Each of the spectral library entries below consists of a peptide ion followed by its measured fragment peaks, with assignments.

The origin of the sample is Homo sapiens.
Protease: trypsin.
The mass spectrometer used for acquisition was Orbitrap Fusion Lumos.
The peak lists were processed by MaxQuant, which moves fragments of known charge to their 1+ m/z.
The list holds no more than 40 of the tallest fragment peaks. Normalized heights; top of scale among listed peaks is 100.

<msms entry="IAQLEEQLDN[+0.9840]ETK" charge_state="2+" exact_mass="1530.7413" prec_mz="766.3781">
<peak_mz>129.1023 147.1128 157.1335 185.1283 200.1026 214.1550 225.1230 242.1497 248.1601 313.1865 354.1658 359.1919 371.1920 377.2024 426.2702 442.2284 492.2292 607.2565 622.8304 720.3395 724.4458 804.3820 830.3835 831.3716 848.3994 850.6519 864.6670 959.4296 977.4407 1032.8542 1088.4709 1106.4823 1198.7048 1201.5510 1219.5668 1306.5410 1329.6139 1330.5996 1347.6284 1418.6630</peak_mz>
<abundance>8 7 17 18 17 9 5 8 22 66 7 8 6 17 8 7 43 39 8 36 5 5 6 13 26 8 12 14 66 6 19 100 21 8 96 9 53 22 18 17</abundance>
<annotation>"y(1)-18" "y(1)" "a(2)" "b(2)" "internal AQ" "internal QL-28" "" "internal QL" "y(2)" "b(3)" "" "y(3)-18" "internal QLE" "y(3)" "b(4)" "internal AQLE" "y(4)" "y(5)" "" "y(6)" "" "" "y(7)-18" "y(7)-17" "y(7)" "" "" "y(8)-18" "y(8)" "" "y(9)-18" "y(9)" "" "y(10)-18" "y(10)" "" "y(11)-18" "y(11)-17" "y(11)" "y(12)"</annotation>
</msms>
Confidence: 99%